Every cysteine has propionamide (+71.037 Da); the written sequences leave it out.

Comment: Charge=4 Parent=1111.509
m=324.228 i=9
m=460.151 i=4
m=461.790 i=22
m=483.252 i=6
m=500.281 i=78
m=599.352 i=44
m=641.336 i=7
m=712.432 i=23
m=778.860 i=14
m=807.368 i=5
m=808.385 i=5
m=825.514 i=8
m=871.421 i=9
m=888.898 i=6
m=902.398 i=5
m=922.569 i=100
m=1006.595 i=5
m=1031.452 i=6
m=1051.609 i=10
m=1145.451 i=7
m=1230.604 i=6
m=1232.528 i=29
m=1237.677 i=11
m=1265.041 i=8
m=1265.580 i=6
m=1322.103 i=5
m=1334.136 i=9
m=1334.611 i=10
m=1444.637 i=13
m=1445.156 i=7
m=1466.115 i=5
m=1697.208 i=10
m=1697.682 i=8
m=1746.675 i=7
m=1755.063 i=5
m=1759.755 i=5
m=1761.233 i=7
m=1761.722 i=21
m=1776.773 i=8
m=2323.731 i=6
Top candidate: VRAEGQSCESNPNLGYPCNHVMLSCCEGEEPLIVPEVR
Match confidence: 90%
Calculated monoisotopic mass: 4442.0222 Da; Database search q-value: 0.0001; Order not shown by the fragments: V1-Q6, S7-E9, S10-N11, P12-L14, P17-M22, L23-E27, G28-E29, P35-R38
Ions assigned: 324.228 internal-PLI, 461.790 y8^2+, 483.252 y4-NH3, 500.281 y4, 599.352 y5, 641.336 b6, 712.432 y6, 778.860 b14^2+, 807.368 b15^2+, 825.514 y7, 888.898 b16^2+, 922.569 y8, 1031.452 b9, 1051.609 y9, 1232.528 b11, 1237.677 y11, 1265.041 b22^2+, 1334.136 y22^2+, 1759.755 b16-NH3, 1761.233 b30^2+, 1761.722 b30^2+ iso1, 1776.773 b16

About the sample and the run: organism=Mus musculus. Conditions of this sample: strain: NIH-3T3; material: fibroblast cells; treatment: retroviral transduction of ARHGAP36-LAP; time: 24 hours after transduction; medium: DMEM with 10% calf serum; extract: LAP tandem affinity purification (anti-GFP and S-protein beads), on-bead digest. Protein cleavage by trypsin.